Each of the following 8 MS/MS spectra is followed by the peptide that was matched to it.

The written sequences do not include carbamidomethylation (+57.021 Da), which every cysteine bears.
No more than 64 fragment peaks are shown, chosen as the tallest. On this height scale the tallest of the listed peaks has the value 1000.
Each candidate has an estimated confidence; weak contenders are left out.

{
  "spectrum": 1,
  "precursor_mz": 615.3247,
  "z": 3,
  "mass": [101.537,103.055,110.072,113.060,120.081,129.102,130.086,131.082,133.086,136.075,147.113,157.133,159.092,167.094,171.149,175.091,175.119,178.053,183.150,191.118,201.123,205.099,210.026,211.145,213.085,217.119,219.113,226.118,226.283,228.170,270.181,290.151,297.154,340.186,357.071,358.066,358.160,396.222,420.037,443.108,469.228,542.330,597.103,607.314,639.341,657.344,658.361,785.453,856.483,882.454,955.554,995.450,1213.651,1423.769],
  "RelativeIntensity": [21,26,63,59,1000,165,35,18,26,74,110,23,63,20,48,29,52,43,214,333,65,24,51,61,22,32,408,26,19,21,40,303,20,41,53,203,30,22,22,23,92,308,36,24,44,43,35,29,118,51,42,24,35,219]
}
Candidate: FAAMPIEEVAKDPQAVK [confident]
Calculated monoisotopic mass: 1842.9550 Da
Error: -1.5 ppm
Intensity explained: 75%
Cleavages seen: 10 of 16
Assignments:
immonium F: 120.081
y(1)-H2O: 129.102
y(1)-NH3: 130.086
y(1): 147.113
PI-CO internal: 183.150
a(2): 191.118
PI internal: 211.145
DP internal: 213.085
b(2): 219.113
PQ internal: 226.118
y(2)-H2O: 228.170
b(3): 290.151
PQA internal: 297.154
PIE internal: 340.186
EEV internal: 358.160
PQAV internal: 396.222
PIEE internal: 469.228
y(5): 542.330
y(11)^2: 607.314
y(6)-H2O: 639.341
y(6): 657.344
y(7): 785.453
y(8): 856.483
y(9): 955.554
y(11): 1213.651
y(13): 1423.769

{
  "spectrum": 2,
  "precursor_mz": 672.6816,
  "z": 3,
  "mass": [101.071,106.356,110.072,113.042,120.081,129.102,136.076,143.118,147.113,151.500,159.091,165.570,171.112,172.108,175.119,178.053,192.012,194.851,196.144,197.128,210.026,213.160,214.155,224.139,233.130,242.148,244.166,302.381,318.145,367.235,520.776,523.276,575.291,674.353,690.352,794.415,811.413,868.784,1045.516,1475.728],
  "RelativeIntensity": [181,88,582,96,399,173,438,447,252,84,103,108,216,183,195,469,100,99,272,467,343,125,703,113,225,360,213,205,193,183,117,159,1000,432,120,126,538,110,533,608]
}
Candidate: QLGLEPYGISFHVGSQQR [fairly confident]
Calculated monoisotopic mass: 2015.0225 Da
Error: +0.2 ppm
Intensity explained: 61%
Cleavages seen: 7 of 17
Assignments:
a(1): 101.071
immonium H: 110.072
immonium F: 120.081
immonium Y: 136.076
LG-CO internal: 143.118
LG internal: 171.112
y(1): 175.119
a(2): 214.155
b(2)-H2O: 224.139
b(2): 242.148
PYG internal: 318.145
y(5): 575.291
y(6): 674.353
y(7): 811.413
y(9): 1045.516
y(13): 1475.728

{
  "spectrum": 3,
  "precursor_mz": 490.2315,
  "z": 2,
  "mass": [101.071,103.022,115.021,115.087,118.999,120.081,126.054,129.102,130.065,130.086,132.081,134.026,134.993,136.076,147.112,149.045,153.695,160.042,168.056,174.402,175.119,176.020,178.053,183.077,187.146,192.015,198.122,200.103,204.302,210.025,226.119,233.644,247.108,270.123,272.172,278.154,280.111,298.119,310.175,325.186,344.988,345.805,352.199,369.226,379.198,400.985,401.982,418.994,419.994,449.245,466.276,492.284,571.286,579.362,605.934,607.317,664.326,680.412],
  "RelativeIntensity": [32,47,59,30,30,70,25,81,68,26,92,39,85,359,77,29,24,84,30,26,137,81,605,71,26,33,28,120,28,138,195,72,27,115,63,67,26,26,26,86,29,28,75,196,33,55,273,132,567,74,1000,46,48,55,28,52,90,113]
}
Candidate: EWGDLTMK [fairly confident]
Calculated monoisotopic mass: 978.4481 Da
Error: +0.4 ppm
Intensity explained: 8%
Cleavages seen: 6 of 7
Assignments:
y(1)-H2O: 129.102
y(1)-NH3: 130.086
y(1): 147.112
y(2): 278.154
b(2)-H2O: 298.119
y(3): 379.198
y(4): 492.284
y(5): 607.317
y(6): 664.326

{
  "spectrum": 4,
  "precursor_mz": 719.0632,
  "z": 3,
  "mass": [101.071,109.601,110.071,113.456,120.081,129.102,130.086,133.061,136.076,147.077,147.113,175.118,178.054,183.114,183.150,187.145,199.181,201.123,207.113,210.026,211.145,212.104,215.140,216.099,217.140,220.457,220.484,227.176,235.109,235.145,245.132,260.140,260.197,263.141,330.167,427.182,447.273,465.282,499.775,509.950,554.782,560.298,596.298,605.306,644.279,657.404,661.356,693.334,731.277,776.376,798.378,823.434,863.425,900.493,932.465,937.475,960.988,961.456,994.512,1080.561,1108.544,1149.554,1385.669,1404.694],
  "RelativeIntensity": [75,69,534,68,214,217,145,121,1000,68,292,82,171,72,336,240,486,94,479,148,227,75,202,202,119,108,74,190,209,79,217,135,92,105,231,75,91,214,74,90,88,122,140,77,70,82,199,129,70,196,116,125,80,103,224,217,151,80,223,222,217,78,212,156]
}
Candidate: LPPIVHLPENIGVDTPTQSK [fairly confident]
Calculated monoisotopic mass: 2154.1685 Da
Error: -0.3 ppm
Intensity explained: 27%
Cleavages seen: 8 of 19
Protein: Dynein axonemal heavy chain 12 (DNAH12, Q6ZR08)
Assignments:
immonium Q: 101.071
immonium H: 110.071
y(1)-H2O: 129.102
y(1)-NH3: 130.086
y(1): 147.113
a(2): 183.150
b(2): 211.145
PIVH internal: 447.273
y(5): 560.298
b(6): 657.404
y(6): 661.356
y(7): 776.376
y(9): 932.465
y(13): 1385.669

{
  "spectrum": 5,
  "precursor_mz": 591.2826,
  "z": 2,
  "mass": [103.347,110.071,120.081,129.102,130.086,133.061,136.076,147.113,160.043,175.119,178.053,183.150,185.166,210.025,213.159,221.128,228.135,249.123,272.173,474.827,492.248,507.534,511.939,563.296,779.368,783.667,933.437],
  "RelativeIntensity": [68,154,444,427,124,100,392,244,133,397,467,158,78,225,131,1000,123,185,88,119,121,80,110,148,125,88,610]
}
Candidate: TFGPSEAGYPR [confident]
Calculated monoisotopic mass: 1180.5513 Da
Error: -0.5 ppm
Intensity explained: 55%
Cleavages seen: 6 of 10
Assignments:
immonium F: 120.081
immonium Y: 136.076
y(1): 175.119
a(2): 221.128
b(2): 249.123
y(2): 272.173
y(4): 492.248
y(5): 563.296
y(7): 779.368
y(9): 933.437

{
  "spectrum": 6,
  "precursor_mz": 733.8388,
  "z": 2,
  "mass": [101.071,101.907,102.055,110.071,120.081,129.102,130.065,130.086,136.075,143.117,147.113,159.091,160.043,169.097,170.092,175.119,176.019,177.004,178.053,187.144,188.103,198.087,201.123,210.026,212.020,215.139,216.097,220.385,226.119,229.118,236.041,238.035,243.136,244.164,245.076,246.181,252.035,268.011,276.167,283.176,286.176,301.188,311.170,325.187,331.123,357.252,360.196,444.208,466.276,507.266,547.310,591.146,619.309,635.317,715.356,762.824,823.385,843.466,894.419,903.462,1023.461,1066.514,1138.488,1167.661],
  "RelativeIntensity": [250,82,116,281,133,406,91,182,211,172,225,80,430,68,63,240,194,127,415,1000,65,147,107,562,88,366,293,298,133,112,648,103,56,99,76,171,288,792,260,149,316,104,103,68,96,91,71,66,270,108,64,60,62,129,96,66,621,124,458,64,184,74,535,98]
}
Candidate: GGTLDEAGMQFANR [confident]
Calculated monoisotopic mass: 1465.6620 Da
Error: +0.7 ppm
Intensity explained: 26%
Cleavages seen: 9 of 13
Assignments:
immonium Q: 101.071
immonium E: 102.055
immonium F: 120.081
y(1): 175.119
a(3): 188.103
b(3)-H2O: 198.087
b(3): 216.097
b(4)-H2O: 311.170
y(3): 360.196
b(5): 444.208
y(4): 507.266
y(5): 635.317
y(7): 823.385
y(8): 894.419
y(9): 1023.461
y(10): 1138.488

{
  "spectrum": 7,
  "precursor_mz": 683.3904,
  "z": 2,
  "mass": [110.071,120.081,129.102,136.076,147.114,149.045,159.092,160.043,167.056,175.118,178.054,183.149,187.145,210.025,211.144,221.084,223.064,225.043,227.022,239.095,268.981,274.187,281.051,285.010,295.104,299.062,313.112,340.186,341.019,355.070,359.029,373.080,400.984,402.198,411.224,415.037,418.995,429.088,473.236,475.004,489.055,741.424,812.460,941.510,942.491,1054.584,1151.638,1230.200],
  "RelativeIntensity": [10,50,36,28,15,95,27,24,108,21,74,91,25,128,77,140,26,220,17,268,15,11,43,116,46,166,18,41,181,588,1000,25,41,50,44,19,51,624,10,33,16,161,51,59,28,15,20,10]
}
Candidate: ITPLEAPLGAEVR [fairly confident]
Calculated monoisotopic mass: 1364.7664 Da
Error: -0.1 ppm
Intensity explained: 7%
Cleavages seen: 7 of 12
Assignments:
y(1): 175.118
a(2): 187.145
y(2): 274.187
y(7): 741.424
y(8): 812.460
y(9): 941.510
y(10): 1054.584
y(11): 1151.638

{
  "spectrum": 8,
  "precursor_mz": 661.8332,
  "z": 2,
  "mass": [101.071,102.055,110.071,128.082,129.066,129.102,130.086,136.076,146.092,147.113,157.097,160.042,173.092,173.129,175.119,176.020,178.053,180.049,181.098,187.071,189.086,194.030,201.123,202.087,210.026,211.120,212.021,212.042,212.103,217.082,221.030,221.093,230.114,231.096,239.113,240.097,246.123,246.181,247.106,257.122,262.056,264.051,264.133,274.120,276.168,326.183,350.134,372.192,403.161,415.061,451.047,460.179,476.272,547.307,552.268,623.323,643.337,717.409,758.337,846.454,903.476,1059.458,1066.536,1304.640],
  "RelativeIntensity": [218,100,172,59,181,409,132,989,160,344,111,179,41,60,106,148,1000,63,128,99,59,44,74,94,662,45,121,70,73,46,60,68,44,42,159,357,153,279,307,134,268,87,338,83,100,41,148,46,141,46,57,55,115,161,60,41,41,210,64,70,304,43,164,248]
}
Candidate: QQYGEGIATEVK [confident]
Calculated monoisotopic mass: 1321.6514 Da
Error: +0.3 ppm
Intensity explained: 44%
Cleavages seen: 8 of 11
Assignments:
a(1): 101.071
immonium E: 102.055
y(1)-H2O: 129.102
y(1)-NH3: 130.086
immonium Y: 136.076
y(1): 147.113
b(2)-H2O: 239.113
b(2)-NH3: 240.097
y(2): 246.181
b(2): 257.122
YGE internal: 350.134
b(3)-NH3: 403.161
b(4)-NH3: 460.179
y(4): 476.272
y(5): 547.307
y(7): 717.409
b(7)-H2O: 758.337
y(8): 846.454
y(9): 903.476
b(10)-H2O: 1059.458
y(10): 1066.536

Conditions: The protein sample was treated with trypsin for digestion. Source instrument: Orbitrap Fusion. Multiply charged fragments may be listed at their singly charged m/z, since the data were charge-deconvoluted.